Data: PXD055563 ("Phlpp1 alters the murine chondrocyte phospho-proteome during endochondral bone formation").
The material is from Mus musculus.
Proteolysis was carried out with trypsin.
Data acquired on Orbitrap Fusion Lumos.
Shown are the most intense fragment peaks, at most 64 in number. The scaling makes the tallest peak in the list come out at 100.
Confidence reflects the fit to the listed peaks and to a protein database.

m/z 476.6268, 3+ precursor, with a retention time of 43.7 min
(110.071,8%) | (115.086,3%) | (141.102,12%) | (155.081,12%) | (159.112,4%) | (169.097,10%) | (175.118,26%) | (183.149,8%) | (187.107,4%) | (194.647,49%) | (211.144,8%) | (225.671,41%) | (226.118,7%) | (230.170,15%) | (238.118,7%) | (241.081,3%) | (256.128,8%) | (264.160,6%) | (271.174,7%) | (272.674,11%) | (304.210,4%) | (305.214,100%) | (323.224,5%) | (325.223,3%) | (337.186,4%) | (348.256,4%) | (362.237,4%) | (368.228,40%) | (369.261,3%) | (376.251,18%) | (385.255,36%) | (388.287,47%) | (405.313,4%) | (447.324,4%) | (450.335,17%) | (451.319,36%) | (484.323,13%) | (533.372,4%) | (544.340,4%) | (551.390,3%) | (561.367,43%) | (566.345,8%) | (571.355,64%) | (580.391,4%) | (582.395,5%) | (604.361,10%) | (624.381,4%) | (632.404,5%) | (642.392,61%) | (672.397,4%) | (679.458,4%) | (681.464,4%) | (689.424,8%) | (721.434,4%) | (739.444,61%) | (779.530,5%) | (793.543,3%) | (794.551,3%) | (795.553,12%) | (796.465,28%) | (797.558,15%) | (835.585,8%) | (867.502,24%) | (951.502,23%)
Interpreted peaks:
y(1)+ +R 175.118
y(3)+ +PL 385.255
y(4)+ +V 484.323
y(5)+ +S 571.355
y(6)+ +A 642.392
y(7)+ +P 739.444
y(8)+ +G 796.465
y(9)+ +A 867.502
b(2)+ +K(tmtpro)Q 561.367
b(3)+ +A 632.404
b(4)+ +G 689.424
y(2)-NH3+ 271.174
y(3)-NH3+ 368.228
y(6)-H2O+ 624.381
y(7)-H2O+ 721.434
b(2)-NH3+ 544.340
b(2)-NH3++ 272.674
b(4)-NH3+ 672.397
a(1)+ 405.313
a(2)+ 533.372
int. PA-CO 141.102
int. GP 155.081
int. SV-CO 159.112
int. PA 169.097
int. PL-CO 183.149
int. SV 187.107
int. PL 211.144
int. AGP 226.118
int. PAS-H2O 238.118
int. PAS 256.128
cleaved tag 305.214
Proposed sequence: K(tmtpro)QAGPASVPLR, probability 80%; else (tmtpro)-KQAGPASVPLR, probability 20%
Localization is not certain.
From protein: Protein disulfide-isomerase A3 (Pdia3, P27773) | Precursor neutral mass: 1426.859 Da